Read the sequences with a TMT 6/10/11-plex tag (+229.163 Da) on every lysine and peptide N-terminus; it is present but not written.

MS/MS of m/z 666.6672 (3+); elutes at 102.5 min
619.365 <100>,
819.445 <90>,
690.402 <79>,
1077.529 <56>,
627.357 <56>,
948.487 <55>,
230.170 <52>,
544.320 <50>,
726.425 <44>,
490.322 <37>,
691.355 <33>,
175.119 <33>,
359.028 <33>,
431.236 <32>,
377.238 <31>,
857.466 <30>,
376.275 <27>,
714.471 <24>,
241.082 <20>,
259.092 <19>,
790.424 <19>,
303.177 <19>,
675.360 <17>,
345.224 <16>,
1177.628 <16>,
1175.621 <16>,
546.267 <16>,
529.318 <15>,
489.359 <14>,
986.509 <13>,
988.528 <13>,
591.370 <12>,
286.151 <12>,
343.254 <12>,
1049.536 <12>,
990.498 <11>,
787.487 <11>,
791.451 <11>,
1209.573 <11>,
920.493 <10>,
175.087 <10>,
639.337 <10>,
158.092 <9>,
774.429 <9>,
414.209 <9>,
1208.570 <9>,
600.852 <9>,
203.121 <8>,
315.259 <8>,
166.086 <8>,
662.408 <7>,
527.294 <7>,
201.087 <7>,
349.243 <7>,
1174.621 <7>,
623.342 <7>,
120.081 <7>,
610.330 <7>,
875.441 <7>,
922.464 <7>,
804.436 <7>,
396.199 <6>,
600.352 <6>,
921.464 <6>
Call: FLEAEEEMVM[+15.9949]LQQR
Reliability: medium, 75%
Runners-up: FLEAEEEM[+15.9949]VMLQQR [very low, 25%]
Same sequence; the site is what is uncertain.
Labelled peaks, assuming the first:
y1: 175.12
y2: 303.18
y3: 431.24
y4: 544.32
y5: 691.36
y6: 790.42
y7: 921.46
b1: 377.24
b2: 490.32
b3: 619.37
b4: 690.40
b5: 819.45
b6: 948.49
b7: 1077.53
b8: 1208.57
y1-NH3: 158.09
y2-NH3: 286.15
y3-NH3: 414.21
y4-NH3: 527.29
y5-CH4SO: 627.36
y6-CH4SO: 726.43
y7-CH4SO: 857.47
y8-CH4SO: 986.51
a1: 349.24
a3: 591.37
a4: 662.41
a5: 791.45
a6: 920.49
a7: 1049.54
internal-EA: 201.09
internal-EE-H2O: 241.08
internal-EE: 259.09
imm F: 120.08
whole tag: 230.17
y7 isotope: 922.46
b8 isotope: 1209.57

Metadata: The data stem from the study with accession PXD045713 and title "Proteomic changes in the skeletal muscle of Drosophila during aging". This one is from Drosophila melanogaster. Thoraces (50 per sample) homogenised in 8 M urea, LysC/trypsin digestion, TMT 10-plex labelling, pooled, basic pH reverse-phase fractionation, acidic pH C18 nanoLC-MS/MS on Orbitrap Fusion, data-dependent HCD. Experimental condition: run type: fraction series; strain: w1118; material: thorax (skeletal muscle), male; mixed conditions: age 1 week and 8 weeks; fraction: 12. Proteolytic enzyme: trypsin. MS instrument: Orbitrap Fusion | fragmentation: HCD.